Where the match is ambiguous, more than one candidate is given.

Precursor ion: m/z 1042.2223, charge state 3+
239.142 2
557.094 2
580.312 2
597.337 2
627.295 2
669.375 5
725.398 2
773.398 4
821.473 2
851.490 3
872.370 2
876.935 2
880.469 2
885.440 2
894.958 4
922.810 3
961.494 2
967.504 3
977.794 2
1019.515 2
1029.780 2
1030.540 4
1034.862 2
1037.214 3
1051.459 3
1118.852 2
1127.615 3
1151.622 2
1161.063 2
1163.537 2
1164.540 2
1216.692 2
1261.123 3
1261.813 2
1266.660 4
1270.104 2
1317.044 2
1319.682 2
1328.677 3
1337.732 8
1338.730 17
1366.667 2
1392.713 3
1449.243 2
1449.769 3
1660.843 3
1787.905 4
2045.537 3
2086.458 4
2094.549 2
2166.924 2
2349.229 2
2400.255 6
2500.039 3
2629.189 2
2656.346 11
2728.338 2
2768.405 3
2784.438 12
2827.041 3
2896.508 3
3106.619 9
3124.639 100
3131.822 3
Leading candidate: NLLQQQTTTTSSKNLEPLFETYLSVLR
Confidence in the match: 0.90
Modifications: none | Elemental formula: C138H226N36O46 | Theoretical neutral mass: 3123.6452 Da | Precursor mass error: -0.0 ppm | Matched intensity: 58% | Source protein: Keratin, type II cytoskeletal 4 (KRT4, P19013) | Protein positions: 170-196 | Organism: Homo sapiens | Precursor neutral mass: 3123.645 Da | Termini: one end was not made by the enzyme
Peaks accounted for: {"851.490": "y7", "1127.615": "y9", "1337.732": "y11", "669.375": "y11++", "2400.255": "y21", "2656.346": "y23", "1328.677": "y23++", "2784.438": "y24", "1392.713": "y24++", "1449.243": "y25++", "597.337": "b5", "725.398": "b6", "773.398": "b14++", "1787.905": "b16", "1449.769": "y12-NH3", "1319.682": "y23-H2O++", "580.312": "b5-NH3", "885.440": "b16-H2O++", "1261.123": "b22-NH3++", "3124.639": "parent"}

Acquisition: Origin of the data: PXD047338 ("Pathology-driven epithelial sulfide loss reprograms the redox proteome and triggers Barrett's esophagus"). Sample: Homo sapiens. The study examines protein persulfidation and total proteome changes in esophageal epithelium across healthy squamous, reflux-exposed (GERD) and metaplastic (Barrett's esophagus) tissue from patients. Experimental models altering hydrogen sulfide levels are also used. Recorded for this sample: material: esophageal biopsy. Digestion: trypsin. The experiment used timsTOF Pro 2 as its mass spectrometer.